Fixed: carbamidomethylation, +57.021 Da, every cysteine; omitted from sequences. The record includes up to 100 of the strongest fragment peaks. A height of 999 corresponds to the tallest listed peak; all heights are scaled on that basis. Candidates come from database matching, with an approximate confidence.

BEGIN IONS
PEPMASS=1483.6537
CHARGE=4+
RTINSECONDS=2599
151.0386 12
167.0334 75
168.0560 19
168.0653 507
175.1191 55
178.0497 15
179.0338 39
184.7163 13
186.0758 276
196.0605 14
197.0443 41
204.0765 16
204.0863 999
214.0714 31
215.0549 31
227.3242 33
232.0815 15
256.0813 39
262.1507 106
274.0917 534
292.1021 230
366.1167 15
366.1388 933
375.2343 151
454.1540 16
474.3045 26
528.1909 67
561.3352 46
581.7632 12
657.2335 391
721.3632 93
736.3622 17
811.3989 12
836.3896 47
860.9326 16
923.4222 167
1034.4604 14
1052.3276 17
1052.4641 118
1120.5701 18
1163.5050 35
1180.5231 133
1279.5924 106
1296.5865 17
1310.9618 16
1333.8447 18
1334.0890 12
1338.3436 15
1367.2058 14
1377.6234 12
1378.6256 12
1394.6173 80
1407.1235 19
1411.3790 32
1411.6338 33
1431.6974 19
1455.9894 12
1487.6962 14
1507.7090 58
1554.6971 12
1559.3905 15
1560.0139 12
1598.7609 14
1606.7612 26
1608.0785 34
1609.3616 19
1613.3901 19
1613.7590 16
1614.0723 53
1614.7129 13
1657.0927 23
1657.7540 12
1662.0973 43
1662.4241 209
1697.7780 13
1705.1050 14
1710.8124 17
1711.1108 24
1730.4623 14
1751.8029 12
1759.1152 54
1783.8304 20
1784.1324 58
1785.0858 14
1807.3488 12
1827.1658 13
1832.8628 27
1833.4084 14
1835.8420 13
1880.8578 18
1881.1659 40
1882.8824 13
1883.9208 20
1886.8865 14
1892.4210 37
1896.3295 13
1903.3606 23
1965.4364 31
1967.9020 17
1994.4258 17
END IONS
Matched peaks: y(1) +R (175.1191), y(2) +S (262.1507), y(3) +L (375.2343), y(4) +V (474.3045), y(5) +S (561.3352), y(6) +C (721.3632), y(7) +D (836.3896), y(8) +S (923.4222), y(9) +E (1052.4641), y(10) +Q (1180.5231), y(11) +V (1279.5924), y(12) +D (1394.6173), y(13) +L (1507.7090), y(14) +V (1606.7612), b(7) (736.3622), b(10) +RVE (1120.5701), y(9)-H2O (1034.4604), y(10)-NH3 (1163.5050), y(10)-H2O(2+) (581.7632), HexNAc-2H2O oxonium (168.0653), HexNAc-H2O oxonium (186.0758), HexNAc oxonium (204.0863), NeuAc-H2O oxonium (274.0917), NeuAc oxonium (292.1021), HexHexNAc oxonium (366.1388), Hex2HexNAc oxonium (528.1909), HexHexNAcNeuAc oxonium (657.2335), Y1(2+) (1892.4210), Y1+Fuc(2+) (1965.4364)
Putative IDs:
1) IADAHLDRVEN(+2350.83)TTVYYLVLDVQESDCSVLSR (0.90)
Mods: an N-glycan of composition HexNAc4Hex5Fuc1NeuAc2 on N11
Chemical formula: C244H392N48O119S
Calculated monoisotopic mass: 5930.5819 Da
Error: +0.6 ppm
Bonds covered: 16 of 30
Order taken from the database: I1-D7, R8-E10, N11-L17

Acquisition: Experimental condition: material: plasma. Proteins were proteolysed with trypsin. The spectra were recorded with HCD fragmentation.